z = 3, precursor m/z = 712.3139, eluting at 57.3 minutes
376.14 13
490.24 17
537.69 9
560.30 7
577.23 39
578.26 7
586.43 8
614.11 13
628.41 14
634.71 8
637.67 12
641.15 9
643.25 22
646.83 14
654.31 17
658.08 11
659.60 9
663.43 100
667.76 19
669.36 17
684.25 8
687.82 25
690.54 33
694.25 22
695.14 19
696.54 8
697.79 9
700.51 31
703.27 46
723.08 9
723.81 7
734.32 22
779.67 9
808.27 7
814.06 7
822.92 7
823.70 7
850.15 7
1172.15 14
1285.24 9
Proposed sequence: (+229.16)-GDDS(+79.97)DEEDLC(+57.02)ISNK(+229.16) - 99%
Theoretical neutral mass: 2133.9179 Da
Precursor mass error: +0.9 ppm
Explained intensity: 32%
Bond coverage: 7 of 13
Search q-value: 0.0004
Precursor neutral mass: 2133.920 Da
Order taken from the database: G1-S4, D5-D8
Assigned peaks: 376.14 [y1], 490.24 [y2], 537.69 [b8-H3PO4^2+], 560.30 [y3-NH3], 577.23 [y3], 578.26 [y3 M+1], 643.25 [b9^2+], 684.25 [b4], 690.54 [y4], 723.08 [b10^2+], 779.67 [b11^2+], 814.06 [b12-H2O^2+], 823.70 [b12^2+], 850.15 [y5], 1172.15 [b8], 1285.24 [b9]

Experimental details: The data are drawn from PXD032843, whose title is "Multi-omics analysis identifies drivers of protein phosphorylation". The sample material stems from Mus musculus. The sample: strain: Collaborative Cross strains (mixed in multiplex); material: liver; treatment: fasted 6 hours; extract: Fe-NTA phosphopeptide enrichment; multiplexed samples: male and female mice of 58 Collaborative Cross strains plus pooled reference. The sample was digested using trypsin. MS/MS fragmentation: CID. Fragment tolerance: 0.5 m/z.